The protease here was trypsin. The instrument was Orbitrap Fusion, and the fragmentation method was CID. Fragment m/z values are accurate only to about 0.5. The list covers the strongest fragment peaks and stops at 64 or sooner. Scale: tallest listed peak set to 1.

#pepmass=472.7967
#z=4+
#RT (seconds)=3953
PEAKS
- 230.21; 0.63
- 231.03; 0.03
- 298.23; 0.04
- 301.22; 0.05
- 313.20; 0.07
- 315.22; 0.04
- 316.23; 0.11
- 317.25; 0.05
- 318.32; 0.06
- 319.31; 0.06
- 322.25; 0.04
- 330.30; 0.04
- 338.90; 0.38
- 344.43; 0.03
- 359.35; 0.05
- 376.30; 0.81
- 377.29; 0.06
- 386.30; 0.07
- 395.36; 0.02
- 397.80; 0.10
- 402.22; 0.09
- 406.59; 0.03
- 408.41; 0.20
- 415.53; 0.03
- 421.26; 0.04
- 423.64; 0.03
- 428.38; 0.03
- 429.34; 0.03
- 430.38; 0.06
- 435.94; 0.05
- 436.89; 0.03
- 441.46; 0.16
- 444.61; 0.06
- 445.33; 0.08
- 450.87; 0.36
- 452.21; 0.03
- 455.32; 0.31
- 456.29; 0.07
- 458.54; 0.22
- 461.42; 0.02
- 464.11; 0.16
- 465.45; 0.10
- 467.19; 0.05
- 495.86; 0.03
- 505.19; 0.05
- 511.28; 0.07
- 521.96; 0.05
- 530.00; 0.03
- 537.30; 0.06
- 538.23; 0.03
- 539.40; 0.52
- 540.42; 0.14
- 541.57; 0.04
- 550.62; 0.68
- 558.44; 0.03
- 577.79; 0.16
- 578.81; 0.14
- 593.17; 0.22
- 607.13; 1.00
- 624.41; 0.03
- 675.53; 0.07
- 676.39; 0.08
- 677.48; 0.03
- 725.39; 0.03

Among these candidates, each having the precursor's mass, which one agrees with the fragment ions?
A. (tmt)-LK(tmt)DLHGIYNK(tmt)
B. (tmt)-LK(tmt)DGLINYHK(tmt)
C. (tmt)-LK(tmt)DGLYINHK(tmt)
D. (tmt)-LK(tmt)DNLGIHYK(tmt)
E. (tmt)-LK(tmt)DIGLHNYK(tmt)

D, sequence (tmt)-LK(tmt)DNLGIHYK(tmt). The matched b and y ions number 5 for A, 10 for B, 6 for C, 15 for D and 9 for E.

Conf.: confident
Ions assigned: 338.90 y(3)^2; 376.30 y(1); 377.29 y(1) M+1; 408.41 b(3)^2; 450.87 b(8)^3; 465.45 b(4)^2; 539.40 y(2); 540.42 y(2) M+1; 550.62 b(6)^2; 607.13 b(7)^2; 676.39 y(3); 677.48 y(3) M+1